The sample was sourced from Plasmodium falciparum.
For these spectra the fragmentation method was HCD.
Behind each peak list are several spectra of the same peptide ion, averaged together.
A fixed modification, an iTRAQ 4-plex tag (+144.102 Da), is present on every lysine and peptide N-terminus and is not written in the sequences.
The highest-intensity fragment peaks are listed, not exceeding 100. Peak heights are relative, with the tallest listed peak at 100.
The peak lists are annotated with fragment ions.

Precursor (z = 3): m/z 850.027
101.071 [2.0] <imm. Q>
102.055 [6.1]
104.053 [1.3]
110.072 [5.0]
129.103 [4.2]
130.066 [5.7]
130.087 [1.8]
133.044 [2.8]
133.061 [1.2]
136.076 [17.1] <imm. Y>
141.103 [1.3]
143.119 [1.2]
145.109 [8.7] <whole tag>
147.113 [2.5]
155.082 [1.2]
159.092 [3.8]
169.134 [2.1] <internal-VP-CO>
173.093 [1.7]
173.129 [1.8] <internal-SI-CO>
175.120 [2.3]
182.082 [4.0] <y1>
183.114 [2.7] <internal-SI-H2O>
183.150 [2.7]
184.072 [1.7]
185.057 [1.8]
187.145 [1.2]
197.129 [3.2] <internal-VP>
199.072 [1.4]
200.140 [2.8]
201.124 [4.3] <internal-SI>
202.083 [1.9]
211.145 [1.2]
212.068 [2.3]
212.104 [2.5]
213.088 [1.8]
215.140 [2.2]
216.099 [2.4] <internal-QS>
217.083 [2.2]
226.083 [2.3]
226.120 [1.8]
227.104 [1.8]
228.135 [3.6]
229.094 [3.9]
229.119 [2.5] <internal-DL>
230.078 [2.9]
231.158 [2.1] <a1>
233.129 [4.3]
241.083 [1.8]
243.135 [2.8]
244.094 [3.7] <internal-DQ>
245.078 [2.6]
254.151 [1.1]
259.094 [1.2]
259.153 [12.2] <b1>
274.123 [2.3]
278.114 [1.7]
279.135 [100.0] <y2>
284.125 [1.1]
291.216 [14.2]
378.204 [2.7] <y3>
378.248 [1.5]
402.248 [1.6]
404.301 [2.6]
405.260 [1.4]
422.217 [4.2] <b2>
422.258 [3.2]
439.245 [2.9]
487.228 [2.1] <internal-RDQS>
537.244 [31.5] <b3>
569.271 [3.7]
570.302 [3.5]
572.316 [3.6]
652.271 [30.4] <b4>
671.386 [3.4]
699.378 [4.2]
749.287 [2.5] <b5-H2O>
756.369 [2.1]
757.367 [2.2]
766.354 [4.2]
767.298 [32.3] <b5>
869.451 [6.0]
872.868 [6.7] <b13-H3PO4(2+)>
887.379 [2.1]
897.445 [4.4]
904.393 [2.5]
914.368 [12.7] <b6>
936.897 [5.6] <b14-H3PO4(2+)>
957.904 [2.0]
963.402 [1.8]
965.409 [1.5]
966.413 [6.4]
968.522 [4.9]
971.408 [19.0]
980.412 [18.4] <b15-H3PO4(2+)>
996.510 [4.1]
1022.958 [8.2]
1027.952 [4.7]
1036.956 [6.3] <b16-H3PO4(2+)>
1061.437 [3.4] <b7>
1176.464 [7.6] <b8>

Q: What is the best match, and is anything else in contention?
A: NYDDDFFDLS[Phospho]DRDQSIVPY (0.95)

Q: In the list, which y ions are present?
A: y1, y2 and y3.

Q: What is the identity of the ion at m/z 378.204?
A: The ion y3 accounts for m/z 378.204: the last 3 residues (VPY), charge 1+.